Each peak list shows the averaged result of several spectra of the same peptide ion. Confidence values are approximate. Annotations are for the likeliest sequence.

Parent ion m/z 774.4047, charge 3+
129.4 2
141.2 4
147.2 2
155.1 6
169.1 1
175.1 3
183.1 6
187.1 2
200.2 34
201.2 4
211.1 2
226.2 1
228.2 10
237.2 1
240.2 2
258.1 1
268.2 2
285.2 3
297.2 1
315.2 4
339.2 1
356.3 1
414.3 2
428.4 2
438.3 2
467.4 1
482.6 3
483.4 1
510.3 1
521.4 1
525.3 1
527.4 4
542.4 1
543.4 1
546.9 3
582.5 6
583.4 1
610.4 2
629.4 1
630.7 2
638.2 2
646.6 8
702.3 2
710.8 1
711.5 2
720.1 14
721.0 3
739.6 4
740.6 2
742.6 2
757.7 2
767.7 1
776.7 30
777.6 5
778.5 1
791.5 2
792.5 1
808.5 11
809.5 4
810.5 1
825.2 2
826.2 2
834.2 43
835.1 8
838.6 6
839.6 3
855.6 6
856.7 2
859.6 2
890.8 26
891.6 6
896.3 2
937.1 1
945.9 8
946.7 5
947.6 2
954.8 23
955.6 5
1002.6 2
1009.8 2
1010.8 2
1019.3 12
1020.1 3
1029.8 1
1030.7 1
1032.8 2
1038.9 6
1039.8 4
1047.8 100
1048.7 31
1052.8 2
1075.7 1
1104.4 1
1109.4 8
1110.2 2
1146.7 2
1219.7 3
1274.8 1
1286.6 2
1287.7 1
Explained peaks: 175.1 [y1 +R], 527.4 [y5], 711.5 [y7 +PS], 808.5 [y8 +P], 546.9 [y10 2+ +QR], 582.5 [y11 2+ +A], 646.6 [y12 2+ +Q], 720.1 [y13 2+ +F], 776.7 [y14 2+ +L], 834.2 [y15 2+ +D], 890.8 [y16 2+ +I], 954.8 [y17 2+ +Q], 1019.3 [y18 2+ +E], 1047.8 [y19 2+ +G], 228.2 [b2 +NI], 285.2 [b3 +G], 414.3 [b4 +E], 315.2 [y3-H2O], 211.1 [b2-NH3], 200.2 [a2], 809.5 [y8 isotope]
Suggested sequence: NIGEQIDLFQAQRPPSPPSAR
Assignment confidence: confident
Share of listed intensity explained: 61%
Cleavages seen: 14 of 20
Order not shown by the fragments: N1-I2, Q12-R13, P15-S16, P17-A20

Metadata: Taxon: Zea mays. For these spectra the fragmentation method was HCD. Fragment m/z values are accurate only to about 0.5.